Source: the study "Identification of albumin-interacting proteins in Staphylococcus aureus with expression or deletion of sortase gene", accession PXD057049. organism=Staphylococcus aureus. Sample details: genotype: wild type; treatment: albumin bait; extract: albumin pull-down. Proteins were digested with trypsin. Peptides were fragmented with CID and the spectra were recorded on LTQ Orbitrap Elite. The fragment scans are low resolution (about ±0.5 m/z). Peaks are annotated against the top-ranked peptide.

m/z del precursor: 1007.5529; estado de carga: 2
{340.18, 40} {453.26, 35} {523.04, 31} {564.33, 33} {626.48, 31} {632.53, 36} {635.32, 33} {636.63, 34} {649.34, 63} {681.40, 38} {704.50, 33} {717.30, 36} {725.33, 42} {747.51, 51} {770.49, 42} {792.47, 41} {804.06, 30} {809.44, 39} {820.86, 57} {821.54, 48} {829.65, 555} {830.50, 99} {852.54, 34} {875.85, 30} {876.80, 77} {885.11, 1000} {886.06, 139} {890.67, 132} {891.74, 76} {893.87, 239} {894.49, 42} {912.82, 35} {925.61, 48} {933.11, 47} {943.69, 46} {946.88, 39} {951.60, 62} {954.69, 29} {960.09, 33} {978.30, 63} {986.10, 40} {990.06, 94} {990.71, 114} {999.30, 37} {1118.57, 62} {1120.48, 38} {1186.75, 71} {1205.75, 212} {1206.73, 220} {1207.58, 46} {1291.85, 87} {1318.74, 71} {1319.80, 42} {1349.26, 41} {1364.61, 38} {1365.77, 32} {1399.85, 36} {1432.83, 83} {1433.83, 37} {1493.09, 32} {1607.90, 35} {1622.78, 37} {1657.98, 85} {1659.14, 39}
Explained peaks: b3-NH3 (340.18); b5-H2O (564.33); y5 (649.34); b7-NH3 (792.47); b7 (809.44); y14^2 (829.65); y7 (890.67); y7 13C (891.74); y15^2 (893.87); y10 (1205.75); y11 (1318.74); y11 13C (1319.80); b12 (1365.77); y12 (1432.83); y12 13C (1433.83); b14 (1607.90); y14 (1657.98); y14 13C (1659.14)
Hits:
  LDQPQNISIDKINQFLK | near certain, 99%
Molecular formula: C90H148N24O28
Theoretical neutral mass: 2013.0895 Da
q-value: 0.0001
Neutral mass: 2013.091 Da
Stretches of unproven order: L1-D2, P4-Q5, S8-D10, K11-I12, N13-Q14, F15-K17